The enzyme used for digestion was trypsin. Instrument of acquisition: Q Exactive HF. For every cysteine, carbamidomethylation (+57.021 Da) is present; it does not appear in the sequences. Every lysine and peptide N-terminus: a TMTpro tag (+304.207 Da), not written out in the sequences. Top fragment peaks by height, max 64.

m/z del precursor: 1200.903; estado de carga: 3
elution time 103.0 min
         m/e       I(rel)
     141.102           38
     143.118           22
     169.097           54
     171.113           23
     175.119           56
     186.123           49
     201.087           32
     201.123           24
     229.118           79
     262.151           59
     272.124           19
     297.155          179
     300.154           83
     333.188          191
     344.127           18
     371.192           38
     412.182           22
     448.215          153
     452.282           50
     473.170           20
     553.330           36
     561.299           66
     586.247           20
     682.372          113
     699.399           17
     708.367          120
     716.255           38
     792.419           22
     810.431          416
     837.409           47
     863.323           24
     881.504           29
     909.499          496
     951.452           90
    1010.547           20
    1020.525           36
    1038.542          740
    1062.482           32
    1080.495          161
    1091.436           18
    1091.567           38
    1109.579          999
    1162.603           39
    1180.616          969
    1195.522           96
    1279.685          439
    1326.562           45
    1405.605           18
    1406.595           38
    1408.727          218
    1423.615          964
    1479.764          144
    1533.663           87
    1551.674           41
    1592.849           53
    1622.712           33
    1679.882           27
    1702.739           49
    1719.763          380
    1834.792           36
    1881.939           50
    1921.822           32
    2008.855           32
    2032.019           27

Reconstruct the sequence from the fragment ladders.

The precursor at m/z 1200.903, charge 3+, has a neutral mass of 3599.687 Da.

y fragments, read from the C-terminus, starting with one water and one proton (19.018):
y1 175.119: +156.101 = R
y2 262.151: +87.032 = S
y3 333.188: +71.037 = A
y4 448.215: +115.027 = D
y5 561.299: +113.084 = L/I
y6 708.367: +147.068 = F
y7 837.409: +129.042 = E
y8 951.452: +114.043 = N
y9 1080.495: +129.043 = E
y10 1195.522: +115.027 = D
y11 1326.562: +131.040 = M
y12 1423.615: +97.053 = P
y13 1551.674: +128.059 = Q
y14 1622.712: +71.038 = A
y15 1719.763: +97.051 = P
y16 1834.792: +115.029 = D
y17 1921.822: +87.030 = S
y18 2008.855: +87.033 = S
Subtracting the last y ion from MH+: 1591.84 = a gap of unknown composition

b ions read from the N-terminal end; the starting point is a proton (1.007):
b1 452.282: +451.275 = F with the terminal +304.21
b2 553.330: +101.048 = T
b3 682.372: +129.042 = E
b4 810.431: +128.059 = Q
b5 909.499: +99.068 = V
b6 1038.542: +129.043 = E
b7 1109.579: +71.037 = A
b8 1180.616: +71.037 = A
b9 1279.685: +99.069 = V
b10 1408.727: +129.042 = E
b11 1479.764: +71.037 = A
b12 1592.849: +113.085 = L/I
b13 1679.882: +87.033 = S
b15 1881.939: +202.057 = a gap that could be D + S

The matching peptide is FTEQVEAAVEALSSDPAQPMDENEFIDASR; 3599.690 Da is its calculated mass. Telling L from I takes more than these masses.

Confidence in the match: near certain, 99%
Peaks accounted for: 141.102 -> PA-CO internal, 143.118 -> AV-CO internal, 169.097 -> PA internal, 171.113 -> AV internal, 175.119 -> y1, 201.087 -> EA internal, 201.123 -> LS internal, 229.118 -> VE internal, 262.151 -> y2, 272.124 -> EAA internal, 297.155 -> PAQ internal, 300.154 -> VEA internal, 333.188 -> y3, 344.127 -> PMD internal, 371.192 -> VEAA internal, 412.182 -> DPAQ internal, 448.215 -> y4, 452.282 -> b1, 473.170 -> PMDE internal, 553.330 -> b2, 561.299 -> y5, 682.372 -> b3, 708.367 -> y6, 716.255 -> PMDENE internal, 792.419 -> b4-H2O, 810.431 -> b4, 837.409 -> y7, 881.504 -> a5, 909.499 -> b5, 951.452 -> y8, 1010.547 -> a6, 1020.525 -> b6-H2O, 1038.542 -> b6, 1062.482 -> y9-H2O, 1080.495 -> y9, 1091.567 -> b7-H2O, 1109.579 -> b7, 1162.603 -> b8-H2O, 1180.616 -> b8, 1195.522 -> y10, 1279.685 -> b9, 1326.562 -> y11, 1405.605 -> y12-H2O, 1406.595 -> y12-NH3, 1408.727 -> b10, 1423.615 -> y12, 1479.764 -> b11, 1533.663 -> y13-H2O, 1551.674 -> y13, 1592.849 -> b12, 1622.712 -> y14, 1679.882 -> b13, 1702.739 -> y15-NH3, 1719.763 -> y15, 1834.792 -> y16, 1881.939 -> b15, 1921.822 -> y17, 2008.855 -> y18, 2032.019 -> b17-H2O